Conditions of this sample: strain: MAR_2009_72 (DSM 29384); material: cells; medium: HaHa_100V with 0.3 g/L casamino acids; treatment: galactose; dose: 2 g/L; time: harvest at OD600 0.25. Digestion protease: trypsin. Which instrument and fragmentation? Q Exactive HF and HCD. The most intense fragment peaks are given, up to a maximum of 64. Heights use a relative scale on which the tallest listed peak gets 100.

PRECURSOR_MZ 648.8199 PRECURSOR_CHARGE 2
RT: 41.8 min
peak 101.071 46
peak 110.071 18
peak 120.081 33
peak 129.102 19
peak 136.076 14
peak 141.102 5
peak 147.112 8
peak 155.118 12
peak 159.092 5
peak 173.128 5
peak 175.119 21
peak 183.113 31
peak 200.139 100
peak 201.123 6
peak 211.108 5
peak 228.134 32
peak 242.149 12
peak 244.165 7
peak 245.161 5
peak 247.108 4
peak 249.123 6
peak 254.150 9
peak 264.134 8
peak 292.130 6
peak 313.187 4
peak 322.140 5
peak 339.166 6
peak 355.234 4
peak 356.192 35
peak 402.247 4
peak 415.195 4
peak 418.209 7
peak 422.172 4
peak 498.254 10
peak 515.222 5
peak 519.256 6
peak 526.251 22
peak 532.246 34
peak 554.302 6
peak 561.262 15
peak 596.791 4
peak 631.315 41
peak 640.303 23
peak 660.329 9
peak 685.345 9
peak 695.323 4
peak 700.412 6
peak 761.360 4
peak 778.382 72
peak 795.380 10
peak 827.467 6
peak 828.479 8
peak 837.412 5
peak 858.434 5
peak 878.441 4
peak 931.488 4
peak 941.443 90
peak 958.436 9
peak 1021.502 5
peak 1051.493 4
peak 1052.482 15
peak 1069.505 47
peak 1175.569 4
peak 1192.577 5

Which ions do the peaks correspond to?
{"175.12": "y1 +R", "418.21": "y3 +NE", "532.25": "y4 +N", "631.32": "y5 +V", "778.38": "y6 +F", "941.44": "y7 +Y", "1069.51": "y8 +Q", "228.13": "b2 +NL", "356.19": "b3 +Q", "519.26": "b4 +Y", "515.22": "y4-NH3", "761.36": "y6-NH3", "1051.49": "y8-H2O", "1052.48": "y8-NH3", "526.25": "y8-H2O^2+", "211.11": "b2-NH3", "339.17": "b3-NH3", "200.14": "a2", "640.30": "precursor-NH3^2+", "242.15": "internal LQ", "264.13": "internal QY-CO", "292.13": "internal QY", "101.07": "immonium Q", "120.08": "immonium F", "136.08": "immonium Y"}

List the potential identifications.
1) NLQYFVNNER, probability 99%